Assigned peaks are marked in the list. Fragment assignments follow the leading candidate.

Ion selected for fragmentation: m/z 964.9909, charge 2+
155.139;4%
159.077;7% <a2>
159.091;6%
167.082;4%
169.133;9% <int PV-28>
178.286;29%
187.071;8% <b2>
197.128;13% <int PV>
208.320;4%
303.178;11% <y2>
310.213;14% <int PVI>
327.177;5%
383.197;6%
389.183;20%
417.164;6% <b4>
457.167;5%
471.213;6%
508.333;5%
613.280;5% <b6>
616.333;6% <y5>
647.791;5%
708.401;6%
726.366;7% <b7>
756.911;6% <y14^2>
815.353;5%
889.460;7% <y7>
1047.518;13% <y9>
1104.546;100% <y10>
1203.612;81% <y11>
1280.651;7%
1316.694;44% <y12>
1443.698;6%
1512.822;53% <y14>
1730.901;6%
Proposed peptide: GEETPVIVGSALC[Carbamidomethyl]ALEQR
Match probability: 99%
Elemental formula: C81H137N23O29S | Monoisotopic mass: 1927.9673 Da | Matched intensity: 75% | Cleavages seen: 9 of 17 | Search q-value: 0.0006 | Protein's organism: Mus musculus | Order not fixed by the main ion series: G1-E2, E3-T4, P5-V6, S10-A11, L12-C13, A14-E16, Q17-R18

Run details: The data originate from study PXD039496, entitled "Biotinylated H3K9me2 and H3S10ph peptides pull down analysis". Sample source (organism): Mus musculus. Protease: trypsin. These spectra were measured on Orbitrap Fusion Lumos. Note that fragments of known charge are reported as if singly charged.